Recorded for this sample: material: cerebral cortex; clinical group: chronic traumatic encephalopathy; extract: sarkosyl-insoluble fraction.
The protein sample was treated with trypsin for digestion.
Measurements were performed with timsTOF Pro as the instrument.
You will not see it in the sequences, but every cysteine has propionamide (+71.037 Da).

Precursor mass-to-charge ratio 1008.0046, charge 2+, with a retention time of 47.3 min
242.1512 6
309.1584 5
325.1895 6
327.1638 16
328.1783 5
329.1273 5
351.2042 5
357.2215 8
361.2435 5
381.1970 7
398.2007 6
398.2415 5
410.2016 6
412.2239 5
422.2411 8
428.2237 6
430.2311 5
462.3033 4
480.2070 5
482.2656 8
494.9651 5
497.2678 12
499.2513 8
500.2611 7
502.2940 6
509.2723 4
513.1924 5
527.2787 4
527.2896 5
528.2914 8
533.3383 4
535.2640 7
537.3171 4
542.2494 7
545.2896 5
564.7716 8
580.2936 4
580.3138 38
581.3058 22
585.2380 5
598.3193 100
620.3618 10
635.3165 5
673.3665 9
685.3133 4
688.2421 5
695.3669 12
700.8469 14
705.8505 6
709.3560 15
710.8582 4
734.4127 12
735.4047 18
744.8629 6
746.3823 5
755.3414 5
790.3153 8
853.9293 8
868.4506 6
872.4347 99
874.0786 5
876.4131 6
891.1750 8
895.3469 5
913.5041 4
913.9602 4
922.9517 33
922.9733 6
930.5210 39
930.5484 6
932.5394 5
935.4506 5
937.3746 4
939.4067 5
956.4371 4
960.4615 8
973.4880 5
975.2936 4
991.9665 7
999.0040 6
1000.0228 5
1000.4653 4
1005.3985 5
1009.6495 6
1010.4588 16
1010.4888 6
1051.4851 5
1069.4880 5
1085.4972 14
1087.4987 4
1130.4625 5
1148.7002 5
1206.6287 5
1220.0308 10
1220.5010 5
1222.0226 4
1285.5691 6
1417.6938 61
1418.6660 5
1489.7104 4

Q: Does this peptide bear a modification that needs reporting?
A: Nope.

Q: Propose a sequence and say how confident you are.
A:
  AVTPASAPDCTPVNSATTLK, 0.99

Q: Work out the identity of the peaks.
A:
361.2435 y3
533.3383 y5
620.3618 y6
734.4127 y7
930.5210 y9
1417.6938 y13
709.3560 y13 2+
744.8629 y14 2+
872.4347 y17 2+
922.9517 y18 2+
527.2787 b6
598.3193 b7
695.3669 b8
1085.4972 b11
913.5041 y9-NH3
700.8469 y13-NH3 2+
913.9602 y18-H2O 2+
351.2042 b4-H2O
422.2411 b5-H2O
509.2723 b6-H2O
580.3138 b7-H2O
999.0040 p-H2O 2+
327.1638 internal-PASA
398.2007 internal-PVNS

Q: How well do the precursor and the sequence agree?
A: The deviation from the calculated m/z of 1008.0093 is -4.7 ppm.

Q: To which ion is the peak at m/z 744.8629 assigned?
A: Assignment for m/z 744.8629: y14 2+, i.e. the last 14 residues (APDCTPVNSATTLK), charge 2+.

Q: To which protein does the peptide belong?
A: Actin filament-associated protein 1-like 2 (AFAP1L2, Q8N4X5), residues 772 to 791.